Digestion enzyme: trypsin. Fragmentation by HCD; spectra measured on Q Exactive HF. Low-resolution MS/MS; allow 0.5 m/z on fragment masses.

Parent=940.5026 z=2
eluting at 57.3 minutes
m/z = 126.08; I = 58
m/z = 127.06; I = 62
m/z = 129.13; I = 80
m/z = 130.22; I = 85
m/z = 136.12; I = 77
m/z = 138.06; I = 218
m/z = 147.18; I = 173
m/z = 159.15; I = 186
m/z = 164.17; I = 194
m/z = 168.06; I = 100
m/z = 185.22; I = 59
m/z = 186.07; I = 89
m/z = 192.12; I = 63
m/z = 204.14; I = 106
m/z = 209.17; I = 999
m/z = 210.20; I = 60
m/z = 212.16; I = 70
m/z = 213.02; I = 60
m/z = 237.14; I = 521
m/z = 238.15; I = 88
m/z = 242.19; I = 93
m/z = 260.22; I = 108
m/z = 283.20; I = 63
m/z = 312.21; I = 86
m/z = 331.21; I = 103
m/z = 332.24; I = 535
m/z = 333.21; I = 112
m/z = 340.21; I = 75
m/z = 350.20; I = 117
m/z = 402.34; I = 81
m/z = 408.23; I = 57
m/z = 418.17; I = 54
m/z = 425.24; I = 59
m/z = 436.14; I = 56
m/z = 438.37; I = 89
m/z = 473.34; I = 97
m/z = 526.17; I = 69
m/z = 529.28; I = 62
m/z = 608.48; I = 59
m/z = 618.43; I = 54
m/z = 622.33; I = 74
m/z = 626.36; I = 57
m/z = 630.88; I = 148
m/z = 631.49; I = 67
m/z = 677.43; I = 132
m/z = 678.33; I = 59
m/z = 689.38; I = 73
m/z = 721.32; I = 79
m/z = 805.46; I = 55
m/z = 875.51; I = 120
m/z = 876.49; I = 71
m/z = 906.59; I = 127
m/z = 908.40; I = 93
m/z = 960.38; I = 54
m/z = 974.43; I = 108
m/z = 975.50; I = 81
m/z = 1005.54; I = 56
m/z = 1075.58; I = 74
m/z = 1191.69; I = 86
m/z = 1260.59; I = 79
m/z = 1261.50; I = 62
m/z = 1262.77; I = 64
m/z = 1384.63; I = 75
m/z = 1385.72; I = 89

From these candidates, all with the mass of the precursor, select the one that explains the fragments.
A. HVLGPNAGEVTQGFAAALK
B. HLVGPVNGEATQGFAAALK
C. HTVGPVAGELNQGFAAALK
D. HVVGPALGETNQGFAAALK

A = HVLGPNAGEVTQGFAAALK.

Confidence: 0.99
Fragment annotation: 147.18: y1; 260.22: y2; 331.21: y3; 402.34: y4; 473.34: y5; 677.43: y7; 805.46: y8; 906.59: y9; 1005.54: y10; 1191.69: y12; 1262.77: y13; 237.14: b2; 350.20: b3; 618.43: b6; 689.38: b7; 875.51: b9; 438.37: b9++; 974.43: b10; 1075.58: b11; 1260.59: b13; 630.88: b13++; 129.13: y1-H2O; 242.19: y2-H2O; 332.24: b3-H2O; 209.17: a2; 678.33: y7 iso1; 876.49: b9 iso1; 975.50: b10 iso1; 1261.50: b13 iso1